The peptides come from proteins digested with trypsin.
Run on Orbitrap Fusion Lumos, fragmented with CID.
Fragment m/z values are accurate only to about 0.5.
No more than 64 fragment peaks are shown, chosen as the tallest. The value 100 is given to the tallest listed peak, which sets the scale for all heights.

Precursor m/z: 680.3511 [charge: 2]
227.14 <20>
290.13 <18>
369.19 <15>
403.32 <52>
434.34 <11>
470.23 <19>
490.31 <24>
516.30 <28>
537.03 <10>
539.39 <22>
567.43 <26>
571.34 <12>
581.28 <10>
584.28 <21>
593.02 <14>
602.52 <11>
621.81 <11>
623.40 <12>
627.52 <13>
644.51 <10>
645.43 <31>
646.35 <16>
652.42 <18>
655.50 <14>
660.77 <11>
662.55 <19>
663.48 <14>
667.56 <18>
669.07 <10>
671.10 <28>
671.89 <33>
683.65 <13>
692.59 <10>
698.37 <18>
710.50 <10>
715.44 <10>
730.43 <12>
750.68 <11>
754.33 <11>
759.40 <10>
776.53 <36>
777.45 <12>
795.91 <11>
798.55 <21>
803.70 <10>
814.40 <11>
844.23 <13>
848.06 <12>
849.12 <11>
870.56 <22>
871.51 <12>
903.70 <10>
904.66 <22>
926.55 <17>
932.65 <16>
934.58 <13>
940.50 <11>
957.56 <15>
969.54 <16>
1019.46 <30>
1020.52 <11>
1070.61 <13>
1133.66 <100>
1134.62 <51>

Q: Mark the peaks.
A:
m/z 290.13: y2
m/z 403.32: y3
m/z 516.30: y4
m/z 645.43: y5
m/z 776.53: y6
m/z 904.66: y7
m/z 1019.46: y8
m/z 1133.66: y9
m/z 227.14: b2
m/z 584.28: b5
m/z 715.44: b6
m/z 844.23: b7
m/z 957.56: b8
m/z 1070.61: b9
m/z 759.40: y6-NH3
m/z 698.37: b6-NH3
m/z 940.50: b8-NH3
m/z 567.43: y9++ or b5-NH3
m/z 646.35: y5 iso1
m/z 777.45: y6 iso1
m/z 1020.52: y8 iso1
m/z 1134.62: y9 iso1

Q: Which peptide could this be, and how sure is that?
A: IINDQMEILDR [0.99]

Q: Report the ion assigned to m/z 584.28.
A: m/z 584.28 represents b5, namely the first 5 residues (IINDQ), charge 1+.

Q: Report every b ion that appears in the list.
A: b2, b5, b6, b7, b8 and b9.